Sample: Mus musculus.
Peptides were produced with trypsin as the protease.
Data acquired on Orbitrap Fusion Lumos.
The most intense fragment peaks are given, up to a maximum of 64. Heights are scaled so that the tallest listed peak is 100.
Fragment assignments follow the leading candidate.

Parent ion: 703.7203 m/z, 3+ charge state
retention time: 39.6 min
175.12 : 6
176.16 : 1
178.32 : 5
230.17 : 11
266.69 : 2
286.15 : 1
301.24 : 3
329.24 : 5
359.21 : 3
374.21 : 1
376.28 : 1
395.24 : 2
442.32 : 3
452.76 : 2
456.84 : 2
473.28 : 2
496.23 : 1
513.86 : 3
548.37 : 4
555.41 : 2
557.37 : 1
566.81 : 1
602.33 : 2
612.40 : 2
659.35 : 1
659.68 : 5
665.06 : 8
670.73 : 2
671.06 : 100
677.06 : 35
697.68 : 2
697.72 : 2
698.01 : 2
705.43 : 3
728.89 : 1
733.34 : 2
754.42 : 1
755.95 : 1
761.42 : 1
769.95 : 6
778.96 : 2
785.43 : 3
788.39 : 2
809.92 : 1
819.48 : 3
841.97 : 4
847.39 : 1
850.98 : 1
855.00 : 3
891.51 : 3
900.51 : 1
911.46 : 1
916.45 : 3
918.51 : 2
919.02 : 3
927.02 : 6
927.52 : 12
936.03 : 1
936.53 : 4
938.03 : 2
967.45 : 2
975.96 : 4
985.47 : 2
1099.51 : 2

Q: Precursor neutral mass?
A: Take the m/z, subtract 1.00728, multiply what remains by 3, and you get 2108.139 Da.

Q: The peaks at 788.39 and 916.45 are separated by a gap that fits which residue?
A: Between the peaks lies a gap of 128.06, matching glutamine (Q), for which the residue mass is 128.06.

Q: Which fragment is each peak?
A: y1 +R 175.12, y3 +AQ 374.21, y4 +V 473.28, y5 +E 602.33, y7 +GE 788.39, y8 +Q 916.45, b1 +[TMT6plex]-V 329.24, b2 +I 442.32, b3 +L 555.41, b4(2+) +K[TMT6plex] 456.84, b5(2+) +N 513.86, b9(2+) 754.42, y2-NH3 286.15, y9-H3PO4 985.47, y10-H3PO4 1099.51, y11-H3PO4(2+) 728.89, y12-H3PO4(2+) 785.43, y13-H3PO4(2+) 841.97, b6-H3PO4(2+) 548.37, b7-H3PO4(2+) 612.40, b9-H3PO4(2+) 705.43, b10-H3PO4(2+) 769.95, b11-H3PO4(2+) 819.48, b12-H3PO4(2+) 855.00, a1 301.24, parent-H3PO4(3+) 671.06, parent-H2O(3+) 697.72, cleaved tag 230.17

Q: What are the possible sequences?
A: [TMT6plex]-VILK[TMT6plex]NS[Phospho]QGEEVAQR
ID confidence: almost certain

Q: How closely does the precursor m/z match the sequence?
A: Using the theoretical m/z of 703.7205, one obtains an error of -0.3 ppm.

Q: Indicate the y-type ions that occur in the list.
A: y1, y3, y4, y5, y7 and y8.

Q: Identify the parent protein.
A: Lamin-B1 (Lmnb1, P14733), residues 530 to 543.

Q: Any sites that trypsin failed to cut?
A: Total missed: 1 (after K4).